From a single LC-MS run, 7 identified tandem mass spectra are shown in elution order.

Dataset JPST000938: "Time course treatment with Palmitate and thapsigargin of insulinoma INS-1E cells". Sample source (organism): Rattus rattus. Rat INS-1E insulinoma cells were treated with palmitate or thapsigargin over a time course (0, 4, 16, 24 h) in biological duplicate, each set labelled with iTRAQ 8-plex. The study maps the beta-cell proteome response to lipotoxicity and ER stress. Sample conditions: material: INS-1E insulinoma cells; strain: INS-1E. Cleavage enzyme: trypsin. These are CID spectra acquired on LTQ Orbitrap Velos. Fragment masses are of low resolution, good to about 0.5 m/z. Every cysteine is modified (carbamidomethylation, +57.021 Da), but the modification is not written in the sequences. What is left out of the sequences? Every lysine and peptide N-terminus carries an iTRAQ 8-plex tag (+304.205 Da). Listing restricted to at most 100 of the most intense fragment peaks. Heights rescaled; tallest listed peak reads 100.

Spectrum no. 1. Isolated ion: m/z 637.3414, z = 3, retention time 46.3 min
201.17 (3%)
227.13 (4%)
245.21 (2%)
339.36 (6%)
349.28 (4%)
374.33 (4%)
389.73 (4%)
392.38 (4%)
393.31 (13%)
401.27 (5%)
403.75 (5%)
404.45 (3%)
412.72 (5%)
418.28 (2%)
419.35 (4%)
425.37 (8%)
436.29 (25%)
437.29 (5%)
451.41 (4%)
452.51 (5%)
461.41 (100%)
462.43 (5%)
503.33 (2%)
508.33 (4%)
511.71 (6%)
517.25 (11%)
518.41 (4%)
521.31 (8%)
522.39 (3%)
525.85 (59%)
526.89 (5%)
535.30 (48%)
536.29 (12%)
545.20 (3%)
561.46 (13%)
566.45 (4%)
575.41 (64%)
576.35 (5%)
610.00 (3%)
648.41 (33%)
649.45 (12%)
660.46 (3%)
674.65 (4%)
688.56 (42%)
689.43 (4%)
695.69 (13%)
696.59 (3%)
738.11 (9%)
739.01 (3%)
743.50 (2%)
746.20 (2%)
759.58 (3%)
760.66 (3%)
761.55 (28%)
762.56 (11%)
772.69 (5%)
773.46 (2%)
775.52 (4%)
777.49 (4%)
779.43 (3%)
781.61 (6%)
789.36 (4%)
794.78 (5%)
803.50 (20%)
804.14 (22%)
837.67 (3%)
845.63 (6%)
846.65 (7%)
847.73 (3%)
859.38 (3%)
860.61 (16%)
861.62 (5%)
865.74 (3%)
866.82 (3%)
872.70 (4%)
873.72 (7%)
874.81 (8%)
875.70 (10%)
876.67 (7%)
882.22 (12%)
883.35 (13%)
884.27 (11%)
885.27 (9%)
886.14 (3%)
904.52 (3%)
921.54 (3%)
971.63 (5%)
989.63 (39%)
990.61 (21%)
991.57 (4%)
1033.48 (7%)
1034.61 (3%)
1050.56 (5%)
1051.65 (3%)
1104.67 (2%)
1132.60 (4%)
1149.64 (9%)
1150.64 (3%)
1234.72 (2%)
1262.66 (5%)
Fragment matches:
245.21	y2-NH3
349.28	y3
392.38	b1
418.28	y4-H2O
436.29	y4
437.29	y4 iso1
461.41	b5++
503.33	b2-H2O
521.31	b2
522.39	b2 iso1
525.85	b6++
535.30	y5
536.29	y5 iso1
575.41	b7++
648.41	y6
660.46	b3-NH3
688.56	b9++
695.69	y12++
738.11	b10++
761.55	y7
762.56	y7 iso1
781.61	b11++
860.61	y8
861.62	y8 iso1
904.52	b5-NH3
921.54	b5
989.63	y9
990.61	y9 iso1
1050.56	b6
1051.65	b6 iso1
1104.67	y10
1149.64	b7
1150.64	b7 iso1
1262.66	b8
Peptide candidates:
#1 SEREDEVLLVSSSR, 99%
Modified residues: only the fixed ones
Calculated mass: 1909.0059 Da

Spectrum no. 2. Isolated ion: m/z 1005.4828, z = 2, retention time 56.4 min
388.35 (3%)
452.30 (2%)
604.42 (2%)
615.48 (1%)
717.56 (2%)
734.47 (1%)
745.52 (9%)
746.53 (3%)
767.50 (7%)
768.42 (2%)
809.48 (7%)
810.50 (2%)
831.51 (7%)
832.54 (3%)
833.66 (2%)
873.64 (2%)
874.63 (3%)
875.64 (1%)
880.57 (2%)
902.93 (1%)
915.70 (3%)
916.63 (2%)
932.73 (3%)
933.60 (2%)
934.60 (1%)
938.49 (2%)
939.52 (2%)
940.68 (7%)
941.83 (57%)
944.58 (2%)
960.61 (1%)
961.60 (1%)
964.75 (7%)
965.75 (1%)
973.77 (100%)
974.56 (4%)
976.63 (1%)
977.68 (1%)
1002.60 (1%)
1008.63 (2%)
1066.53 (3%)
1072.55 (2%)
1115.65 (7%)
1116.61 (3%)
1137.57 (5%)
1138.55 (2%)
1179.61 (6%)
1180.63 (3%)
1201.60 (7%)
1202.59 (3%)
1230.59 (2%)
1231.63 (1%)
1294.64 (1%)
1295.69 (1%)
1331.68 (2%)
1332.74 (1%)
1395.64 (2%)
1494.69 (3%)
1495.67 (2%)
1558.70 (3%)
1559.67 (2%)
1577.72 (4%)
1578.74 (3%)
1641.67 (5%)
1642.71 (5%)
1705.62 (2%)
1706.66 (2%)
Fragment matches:
452.30	b1
809.48	y7
810.50	y7 iso1
831.51	b4
832.54	b4 iso1
938.49	y8
944.58	b5
1066.53	y9
1072.55	b6
1179.61	y10
1180.63	y10 iso1
1201.60	b7
1202.59	b7 iso1
1395.64	y12
1558.70	y13
1559.67	y13 iso1
Peptide candidates:
#1 M(ox)YTDIQEPM(ox)FTAAR, 90%
Modified residues: oxidation on M1 and oxidation on M9
Calculated mass: 2008.9541 Da

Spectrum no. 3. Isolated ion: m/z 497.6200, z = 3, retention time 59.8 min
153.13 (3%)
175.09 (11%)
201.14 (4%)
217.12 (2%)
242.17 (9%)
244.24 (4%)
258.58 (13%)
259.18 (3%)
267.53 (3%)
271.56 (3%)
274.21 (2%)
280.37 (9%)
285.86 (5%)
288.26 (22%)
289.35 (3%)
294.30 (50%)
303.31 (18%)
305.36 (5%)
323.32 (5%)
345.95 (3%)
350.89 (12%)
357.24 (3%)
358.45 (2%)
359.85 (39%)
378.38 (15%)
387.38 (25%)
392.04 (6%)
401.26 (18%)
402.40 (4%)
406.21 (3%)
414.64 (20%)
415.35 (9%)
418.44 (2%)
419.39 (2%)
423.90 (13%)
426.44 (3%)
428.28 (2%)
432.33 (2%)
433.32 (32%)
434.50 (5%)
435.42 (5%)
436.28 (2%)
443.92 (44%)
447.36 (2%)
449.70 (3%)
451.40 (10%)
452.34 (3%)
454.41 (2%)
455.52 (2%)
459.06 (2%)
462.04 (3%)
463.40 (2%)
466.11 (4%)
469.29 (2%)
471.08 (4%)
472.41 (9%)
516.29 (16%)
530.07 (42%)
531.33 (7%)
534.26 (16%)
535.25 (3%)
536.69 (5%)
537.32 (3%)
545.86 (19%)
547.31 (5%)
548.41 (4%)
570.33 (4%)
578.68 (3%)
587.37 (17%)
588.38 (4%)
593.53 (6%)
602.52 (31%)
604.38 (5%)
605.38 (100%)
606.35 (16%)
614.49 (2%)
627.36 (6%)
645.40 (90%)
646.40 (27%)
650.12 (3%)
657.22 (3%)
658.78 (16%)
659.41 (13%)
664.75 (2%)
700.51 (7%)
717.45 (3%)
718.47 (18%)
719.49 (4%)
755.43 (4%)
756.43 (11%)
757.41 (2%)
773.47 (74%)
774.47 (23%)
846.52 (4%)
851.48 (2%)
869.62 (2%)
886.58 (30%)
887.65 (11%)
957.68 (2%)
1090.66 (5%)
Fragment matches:
175.09	y1
288.26	y2
303.31	b3++
323.32	y5++
359.85	b4++
378.38	y6-H2O++
387.38	y6++
401.26	y3
402.40	y3 iso1
423.90	b5++
433.32	b1
434.50	b1 iso1
443.92	y7++
472.41	b6-H2O++
516.29	b2-H2O
530.07	y9++
534.26	b2
535.25	b2 iso1
545.86	b7++
587.37	b3-H2O
602.52	b8++
605.38	b3
606.35	b3 iso1
645.40	y5
646.40	y5 iso1
658.78	b9++
700.51	b4-H2O
718.47	b4
719.49	b4 iso1
756.43	y6-NH3
757.41	y6-NH3 iso1
773.47	y6
774.47	y6 iso1
846.52	b5
886.58	y7
887.65	y7 iso1
957.68	y8
1090.66	b7
Peptide candidates:
#1 QTALQDELLR, 99%
Modified residues: only the fixed ones
Calculated mass: 1489.8407 Da

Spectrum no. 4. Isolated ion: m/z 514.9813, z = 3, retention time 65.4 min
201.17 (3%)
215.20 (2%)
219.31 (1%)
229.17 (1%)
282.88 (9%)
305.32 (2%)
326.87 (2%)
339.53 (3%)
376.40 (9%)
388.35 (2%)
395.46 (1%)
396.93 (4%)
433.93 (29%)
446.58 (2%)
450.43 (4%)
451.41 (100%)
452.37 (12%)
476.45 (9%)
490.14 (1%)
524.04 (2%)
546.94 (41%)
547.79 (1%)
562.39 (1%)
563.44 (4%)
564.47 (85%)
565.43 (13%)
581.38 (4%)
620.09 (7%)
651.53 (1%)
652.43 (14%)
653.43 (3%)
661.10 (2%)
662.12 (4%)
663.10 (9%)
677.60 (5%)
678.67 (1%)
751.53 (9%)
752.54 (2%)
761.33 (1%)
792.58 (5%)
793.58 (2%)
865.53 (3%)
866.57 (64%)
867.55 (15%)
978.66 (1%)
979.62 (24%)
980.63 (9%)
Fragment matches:
282.88	y2++
339.53	y3++
376.40	b4++
396.93	y4++
433.93	b5++
446.58	y5++
451.41	y1
452.37	y1 iso1
546.94	b7++
563.44	b2-H2O
564.47	y2
565.43	y2 iso1
581.38	b2
652.43	b3
653.43	b3 iso1
677.60	y3
678.67	y3 iso1
751.53	b4
752.54	b4 iso1
792.58	y4
793.58	y4 iso1
866.57	b5
867.55	b5 iso1
979.62	b6
980.63	b6 iso1
Peptide candidates:
#1 EFAVDIIK, 99%
Modified residues: only the fixed ones
Calculated mass: 1541.9279 Da

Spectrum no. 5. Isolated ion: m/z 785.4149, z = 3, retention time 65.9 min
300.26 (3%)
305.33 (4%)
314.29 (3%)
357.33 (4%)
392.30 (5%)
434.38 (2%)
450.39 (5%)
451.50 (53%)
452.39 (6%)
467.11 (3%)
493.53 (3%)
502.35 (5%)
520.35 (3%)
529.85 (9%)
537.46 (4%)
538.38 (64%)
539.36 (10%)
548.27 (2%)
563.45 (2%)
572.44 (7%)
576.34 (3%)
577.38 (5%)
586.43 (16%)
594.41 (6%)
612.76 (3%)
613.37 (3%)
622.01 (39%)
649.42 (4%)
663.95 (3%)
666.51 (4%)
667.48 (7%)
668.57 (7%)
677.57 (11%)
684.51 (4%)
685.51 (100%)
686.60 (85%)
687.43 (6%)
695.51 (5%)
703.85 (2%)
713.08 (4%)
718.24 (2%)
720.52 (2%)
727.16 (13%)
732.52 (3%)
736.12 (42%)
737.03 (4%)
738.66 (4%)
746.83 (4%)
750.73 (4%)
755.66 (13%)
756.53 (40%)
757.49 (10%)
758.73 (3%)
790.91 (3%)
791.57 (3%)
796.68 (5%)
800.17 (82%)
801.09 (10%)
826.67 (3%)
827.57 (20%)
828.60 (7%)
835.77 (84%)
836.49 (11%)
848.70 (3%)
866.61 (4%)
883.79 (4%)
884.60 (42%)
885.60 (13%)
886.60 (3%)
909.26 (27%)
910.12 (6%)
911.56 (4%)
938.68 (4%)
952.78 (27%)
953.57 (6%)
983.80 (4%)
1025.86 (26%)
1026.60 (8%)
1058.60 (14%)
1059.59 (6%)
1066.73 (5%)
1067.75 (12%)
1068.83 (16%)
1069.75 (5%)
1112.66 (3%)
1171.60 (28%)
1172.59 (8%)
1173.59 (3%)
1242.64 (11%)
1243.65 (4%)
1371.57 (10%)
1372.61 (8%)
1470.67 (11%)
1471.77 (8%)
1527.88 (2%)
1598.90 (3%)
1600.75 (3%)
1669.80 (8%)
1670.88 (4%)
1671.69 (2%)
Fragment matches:
392.30	b1
434.38	y1-NH3
451.50	y1
452.39	y1 iso1
529.85	b7++
538.38	y2
539.36	y2 iso1
586.43	b8++
594.41	b3
622.01	b9++
677.57	b10-H2O++ or b4-H2O
685.51	y3
695.51	b4
727.16	b11-H2O++
736.12	b11++
755.66	b12-H2O++
756.53	y4
757.49	y4 iso1
800.17	b13++
827.57	y5
828.60	y5 iso1
835.77	b14++
866.61	y6-H2O
884.60	y6
885.60	y6 iso1
909.26	b15++
911.56	b6
952.78	b16++
1058.60	b7
1059.59	b7 iso1
1112.66	y8
1171.60	b8
1172.59	b8 iso1
1242.64	b9
1243.65	b9 iso1
1470.67	b11
1471.77	b11 iso1
1527.88	b12
1598.90	b13
1669.80	b14
1670.88	b14 iso1
Peptide candidates:
#1 STTTTDM(ox)IAEVGAAFSK, 99%
Modified residues: oxidation on M7
Calculated mass: 2353.2297 Da

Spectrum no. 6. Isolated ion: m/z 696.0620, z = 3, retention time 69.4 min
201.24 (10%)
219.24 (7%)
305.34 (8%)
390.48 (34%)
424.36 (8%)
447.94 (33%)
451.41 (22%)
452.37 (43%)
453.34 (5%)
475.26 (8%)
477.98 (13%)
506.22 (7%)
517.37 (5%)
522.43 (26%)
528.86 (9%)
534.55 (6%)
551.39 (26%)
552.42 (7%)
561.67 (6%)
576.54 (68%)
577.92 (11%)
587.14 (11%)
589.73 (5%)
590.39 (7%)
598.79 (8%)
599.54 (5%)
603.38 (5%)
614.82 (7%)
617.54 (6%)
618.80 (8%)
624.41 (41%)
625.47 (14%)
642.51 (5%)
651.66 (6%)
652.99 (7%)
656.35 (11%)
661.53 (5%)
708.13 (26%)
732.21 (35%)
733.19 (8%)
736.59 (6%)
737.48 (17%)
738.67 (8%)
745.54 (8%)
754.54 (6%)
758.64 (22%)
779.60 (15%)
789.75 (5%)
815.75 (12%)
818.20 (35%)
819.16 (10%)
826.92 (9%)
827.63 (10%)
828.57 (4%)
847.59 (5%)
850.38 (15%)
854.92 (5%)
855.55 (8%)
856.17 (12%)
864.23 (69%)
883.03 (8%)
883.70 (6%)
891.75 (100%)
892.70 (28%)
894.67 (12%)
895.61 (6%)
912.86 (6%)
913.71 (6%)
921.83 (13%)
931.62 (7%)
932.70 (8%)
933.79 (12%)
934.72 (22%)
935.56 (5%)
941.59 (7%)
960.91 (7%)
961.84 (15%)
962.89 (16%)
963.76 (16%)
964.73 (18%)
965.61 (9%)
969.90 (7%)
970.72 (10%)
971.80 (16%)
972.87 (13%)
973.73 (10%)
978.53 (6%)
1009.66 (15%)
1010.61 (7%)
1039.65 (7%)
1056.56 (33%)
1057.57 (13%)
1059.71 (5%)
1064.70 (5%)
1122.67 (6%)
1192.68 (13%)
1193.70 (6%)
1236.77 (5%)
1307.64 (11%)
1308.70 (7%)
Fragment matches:
390.48	y4++
424.36	a1
447.94	y5++
452.37	b1
453.34	b1 iso1
618.80	y8++
624.41	b3
625.47	b3 iso1
661.53	y3-NH3
732.21	y10++
737.48	b4
738.67	b4 iso1
779.60	y4
789.75	y11++
818.20	y12++
894.67	y5
895.61	y5 iso1
964.73	b6
965.61	b6 iso1
1009.66	y6
1010.61	y6 iso1
1059.71	b7-H2O
1122.67	y7
1192.68	b8
1193.70	b8 iso1
1236.77	y8
1307.64	b9
1308.70	b9 iso1
Peptide candidates:
#1 FGDLLNIDDTAKR, 99%
Modified residues: only the fixed ones
Calculated mass: 2085.1680 Da

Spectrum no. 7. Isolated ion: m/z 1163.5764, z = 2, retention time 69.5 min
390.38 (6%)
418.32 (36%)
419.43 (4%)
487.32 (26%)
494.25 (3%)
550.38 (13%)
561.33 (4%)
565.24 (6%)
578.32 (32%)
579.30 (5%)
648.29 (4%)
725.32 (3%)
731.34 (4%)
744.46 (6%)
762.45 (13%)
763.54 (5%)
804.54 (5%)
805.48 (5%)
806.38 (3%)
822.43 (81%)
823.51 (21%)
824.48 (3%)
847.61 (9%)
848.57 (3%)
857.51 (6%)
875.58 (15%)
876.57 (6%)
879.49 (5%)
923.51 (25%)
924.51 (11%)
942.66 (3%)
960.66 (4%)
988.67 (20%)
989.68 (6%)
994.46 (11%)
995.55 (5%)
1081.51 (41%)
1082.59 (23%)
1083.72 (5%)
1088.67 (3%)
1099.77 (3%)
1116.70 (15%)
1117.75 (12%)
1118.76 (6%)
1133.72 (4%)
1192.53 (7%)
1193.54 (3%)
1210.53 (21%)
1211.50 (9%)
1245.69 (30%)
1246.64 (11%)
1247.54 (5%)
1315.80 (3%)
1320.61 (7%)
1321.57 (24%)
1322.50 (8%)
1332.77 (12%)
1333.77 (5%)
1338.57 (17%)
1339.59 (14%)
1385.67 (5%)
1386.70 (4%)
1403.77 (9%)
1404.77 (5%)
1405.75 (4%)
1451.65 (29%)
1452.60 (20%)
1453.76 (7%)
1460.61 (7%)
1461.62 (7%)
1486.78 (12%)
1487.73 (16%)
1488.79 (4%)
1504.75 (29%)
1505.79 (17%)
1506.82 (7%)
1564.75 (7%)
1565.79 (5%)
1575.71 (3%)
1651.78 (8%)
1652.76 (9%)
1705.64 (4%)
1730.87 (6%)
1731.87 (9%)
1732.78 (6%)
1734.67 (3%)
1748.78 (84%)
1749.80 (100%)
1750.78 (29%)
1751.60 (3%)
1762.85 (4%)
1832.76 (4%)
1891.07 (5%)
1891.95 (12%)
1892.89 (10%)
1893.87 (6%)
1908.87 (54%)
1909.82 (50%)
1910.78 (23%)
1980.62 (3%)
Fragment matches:
390.38	a1
418.32	b1
419.43	b1 iso1
494.25	y4
550.38	a2
561.33	b2-NH3
565.24	y5
578.32	b2
579.30	b2 iso1
725.32	y6
744.46	b4-H2O
762.45	b4
763.54	b4 iso1
822.43	y7
823.51	y7 iso1
847.61	a5
857.51	b5-H2O
875.58	b5
876.57	b5 iso1
923.51	y8
924.51	y8 iso1
960.66	a6
988.67	b6
989.68	b6 iso1
994.46	y9
995.55	y9 iso1
1081.51	y10
1082.59	y10 iso1
1088.67	a7
1099.77	b7-NH3
1116.70	b7
1117.75	b7 iso1
1192.53	y11-H2O
1210.53	y11
1211.50	y11 iso1
1245.69	b8
1246.64	b8 iso1
1315.80	b9-NH3
1320.61	y12-H2O
1321.57	y12-NH3
1322.50	y12-NH3 iso1
1332.77	b9
1333.77	b9 iso1
1338.57	y12
1339.59	y12 iso1
1385.67	b10-H2O
1403.77	b10
1404.77	b10 iso1
1451.65	y13
1452.60	y13 iso1
1486.78	b11-H2O
1487.73	b11-NH3
1488.79	b11-NH3 iso1
1504.75	b11
1505.79	b11 iso1
1564.75	y14
1565.79	y14 iso1
1651.78	y15
1652.76	y15 iso1
1730.87	y16-H2O
1731.87	y16-NH3
1732.78	y16-NH3 iso1
1748.78	y16
1749.80	y16 iso1
1908.87	y17
1909.82	y17 iso1
Peptide candidates:
#1 LCPSLLQESATPCAFGDR, 99%
Modified residues: only the fixed ones
Calculated mass: 2325.1400 Da